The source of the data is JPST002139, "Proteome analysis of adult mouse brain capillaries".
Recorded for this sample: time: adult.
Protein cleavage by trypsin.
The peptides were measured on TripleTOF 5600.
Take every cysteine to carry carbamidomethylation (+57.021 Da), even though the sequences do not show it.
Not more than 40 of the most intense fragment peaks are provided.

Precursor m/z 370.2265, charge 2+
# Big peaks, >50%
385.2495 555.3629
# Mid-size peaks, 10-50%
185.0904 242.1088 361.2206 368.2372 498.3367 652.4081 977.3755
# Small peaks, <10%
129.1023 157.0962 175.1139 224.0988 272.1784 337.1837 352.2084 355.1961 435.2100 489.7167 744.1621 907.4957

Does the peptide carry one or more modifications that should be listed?
The answer is no.

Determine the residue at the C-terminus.
Arginine, R.

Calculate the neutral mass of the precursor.
That works out to 738.438 Da: (m/z − 1.00728) × 2.

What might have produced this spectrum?
- SPGLPIR [85%]
- SPGLPLR [15%]
These differ only by I and L, which have the same mass.

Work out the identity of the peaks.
[(157.0962, "a2"), (175.1139, "y1"), (185.0904, "b2"), (224.0988, "b3-H2O"), (242.1088, "b3"), (337.1837, "b4-H2O"), (355.1961, "b4"), (361.2206, "prec-H2O^2+"), (385.2495, "y3"), (498.3367, "y4"), (555.3629, "y5"), (652.4081, "y6")]

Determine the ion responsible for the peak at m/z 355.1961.
Peak at m/z 355.1961, assigned b4: the first 4 residues (SPGL), charge 1+.